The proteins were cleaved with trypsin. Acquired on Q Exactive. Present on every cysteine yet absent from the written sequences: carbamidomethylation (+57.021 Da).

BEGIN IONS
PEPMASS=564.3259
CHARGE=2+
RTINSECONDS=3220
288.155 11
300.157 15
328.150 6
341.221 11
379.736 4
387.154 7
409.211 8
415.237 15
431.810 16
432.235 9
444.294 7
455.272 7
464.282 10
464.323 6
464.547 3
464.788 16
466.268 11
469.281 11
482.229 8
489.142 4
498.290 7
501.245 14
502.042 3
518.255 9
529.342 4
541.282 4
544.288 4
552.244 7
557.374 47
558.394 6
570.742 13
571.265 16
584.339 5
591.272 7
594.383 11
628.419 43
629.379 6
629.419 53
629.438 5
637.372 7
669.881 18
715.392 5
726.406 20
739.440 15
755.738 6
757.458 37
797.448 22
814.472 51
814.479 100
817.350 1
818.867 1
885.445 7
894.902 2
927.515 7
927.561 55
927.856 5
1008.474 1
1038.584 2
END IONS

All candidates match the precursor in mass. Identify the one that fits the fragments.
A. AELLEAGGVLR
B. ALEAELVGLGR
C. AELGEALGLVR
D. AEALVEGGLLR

Choice C, AELGEALGLVR. Matched b and y ions per candidate: 4 for A, 2 for B, 8 for C and 2 for D.

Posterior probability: 0.99
What each peak is:
int(ELG) 300.157
y4 444.294
y9-H2O 2+ 455.272
y9 2+ 464.282
b5-H2O 482.229
y5 557.374
b6 571.265
y6 628.419
y7-H2O 739.440
y7 757.458
y8-NH3 797.448
y8 814.479
y9 927.561
y10-H2O 1038.584